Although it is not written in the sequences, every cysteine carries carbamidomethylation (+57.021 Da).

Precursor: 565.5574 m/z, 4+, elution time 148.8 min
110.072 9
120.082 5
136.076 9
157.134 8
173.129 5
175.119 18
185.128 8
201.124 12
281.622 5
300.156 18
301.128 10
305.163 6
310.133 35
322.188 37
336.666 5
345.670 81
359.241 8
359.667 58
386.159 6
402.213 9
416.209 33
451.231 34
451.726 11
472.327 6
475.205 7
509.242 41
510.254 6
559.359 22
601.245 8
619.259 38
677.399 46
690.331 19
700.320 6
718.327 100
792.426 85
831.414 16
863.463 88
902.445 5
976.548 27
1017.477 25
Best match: EDHVIQHGLVVDGTSLSLALR [low, 60%]
Precursor neutral mass: 2258.200 Da
Interpreted peaks:
175.119,y1 +R
359.241,y3 +AL
472.327,y4 +L
559.359,y5 +S
110.072,imm(H)
Looks chimeric with: HEHASGVLADIIEFR, charge 3, m/z 565.29; its peaks: y2 322.188, y3 451.231, b4 475.205, b6 619.259, y5 677.399, b7 718.327, y6 792.426, b8 831.414, y7 863.463, b9 902.445, y8 976.548, b10 1017.477

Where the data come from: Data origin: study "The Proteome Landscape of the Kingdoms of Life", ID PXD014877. Recorded for this sample: organism: Gallus gallus; fraction: high-pH fraction 7. The peptides result from digestion with trypsin. The instrument was Q Exactive, and the fragmentation method was HCD.